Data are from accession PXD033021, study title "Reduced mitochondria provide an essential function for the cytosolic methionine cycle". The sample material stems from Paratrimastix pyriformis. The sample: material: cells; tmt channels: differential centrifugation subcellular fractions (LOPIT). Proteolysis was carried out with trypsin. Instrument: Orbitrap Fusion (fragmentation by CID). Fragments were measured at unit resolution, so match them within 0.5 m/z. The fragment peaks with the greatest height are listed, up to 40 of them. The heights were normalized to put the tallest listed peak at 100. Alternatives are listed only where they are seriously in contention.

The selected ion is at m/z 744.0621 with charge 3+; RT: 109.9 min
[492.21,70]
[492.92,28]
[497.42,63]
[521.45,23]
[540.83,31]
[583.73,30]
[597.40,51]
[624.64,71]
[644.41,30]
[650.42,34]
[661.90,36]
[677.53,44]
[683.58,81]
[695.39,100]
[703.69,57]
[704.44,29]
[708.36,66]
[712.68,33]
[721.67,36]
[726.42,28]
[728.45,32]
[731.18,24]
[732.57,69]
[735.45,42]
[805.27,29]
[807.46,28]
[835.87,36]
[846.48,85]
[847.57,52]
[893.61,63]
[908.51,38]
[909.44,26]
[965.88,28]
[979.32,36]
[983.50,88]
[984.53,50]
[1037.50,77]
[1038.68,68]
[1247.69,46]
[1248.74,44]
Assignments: y6 = 708.36; y7 +V = 807.46; y8 +T = 908.51; y9 +E = 1037.50; y11 +PI = 1247.69; y11^2+ = 624.64; b2 +(+229.16)-QY = 521.45; b5 +PLD = 846.48; b6 +H = 983.50; b7^2+ +P = 540.83; b8^2+ +I = 597.40; b9^2+ +E = 661.90; b10^2+ +T = 712.68; b12^2+ +VS = 805.27; b15^2+ +AFE = 979.32; b5 M+1 = 847.57; y8 M+1 = 909.44; b6 M+1 = 984.53; y11 M+1 = 1248.74
Candidate: (+229.16)-QYPLDHPIETVSAFEVR
Match confidence: 99%
Mods: a TMT 6/10/11-plex tag on the N-terminus
Chemical formula: C99[13C]4H157N24[15N]O30
Monoisotopic mass: 2229.1633 Da
Error: +0.5 ppm
Protein: Dolichyl-diphosphooligosaccharide--protein glycosyltransferase subunit 1 (PAPYR_1777, A0ABQ8UTC9)
Protein positions: 112-128
Protein's organism: Paratrimastix pyriformis
Measured neutral mass: 2229.164 Da
Order not fixed by the main ion series: Q1-Y2, P3-D5, A13-E15, V16-R17